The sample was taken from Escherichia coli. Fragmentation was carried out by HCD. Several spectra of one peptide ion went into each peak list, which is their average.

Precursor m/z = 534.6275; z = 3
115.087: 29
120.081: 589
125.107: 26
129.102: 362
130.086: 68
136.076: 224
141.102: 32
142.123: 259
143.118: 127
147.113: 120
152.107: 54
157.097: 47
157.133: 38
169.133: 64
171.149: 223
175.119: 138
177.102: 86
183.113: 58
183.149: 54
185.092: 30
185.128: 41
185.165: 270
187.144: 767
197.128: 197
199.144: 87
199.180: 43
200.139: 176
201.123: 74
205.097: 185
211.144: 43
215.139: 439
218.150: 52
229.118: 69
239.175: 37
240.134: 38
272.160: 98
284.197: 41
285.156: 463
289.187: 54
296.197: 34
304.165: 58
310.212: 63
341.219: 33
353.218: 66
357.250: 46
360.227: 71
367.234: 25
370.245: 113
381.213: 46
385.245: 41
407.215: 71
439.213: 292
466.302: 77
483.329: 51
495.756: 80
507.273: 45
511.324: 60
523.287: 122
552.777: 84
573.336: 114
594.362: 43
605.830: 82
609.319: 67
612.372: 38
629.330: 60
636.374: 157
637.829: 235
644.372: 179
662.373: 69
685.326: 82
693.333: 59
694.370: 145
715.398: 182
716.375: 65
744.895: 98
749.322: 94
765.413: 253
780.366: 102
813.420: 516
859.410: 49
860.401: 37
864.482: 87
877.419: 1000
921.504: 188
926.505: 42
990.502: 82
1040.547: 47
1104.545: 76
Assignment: ITIGLNLPSGEM(+15.99)GRK
Match probability: 99%
Mods: oxidation on M12
Formula: C68H120N20O22S
Monoisotopic mass: 1600.8607 Da
Intensity explained: 54%
Organism: Escherichia coli
Fragment annotation:
147.11	y1
507.27	y4
693.33	y6
780.37	y7
877.42	y8
439.21	y8^2
990.50	y9
495.76	y9^2
1104.55	y10
552.78	y10^2
609.32	y11^2
637.83	y12^2
694.37	y13^2
744.90	y14^2
215.14	b2
385.25	b4
612.37	b6
129.10	y1-18
130.09	y1-17
629.33	y6-64
716.38	y7-64
813.42	y8-64
859.41	y8-18
407.22	y8-64^2
926.51	y9-64
1040.55	y10-64
605.83	y12-64^2
662.37	y13-64^2
197.13	b2-18
310.21	b3-18
367.23	b4-18
594.36	b6-18
187.14	a2
357.25	a4
272.16	internal-TIG
284.20	internal-IGL
285.16	internal-GLN
341.22	internal-LNL
860.40	y8-18 isotope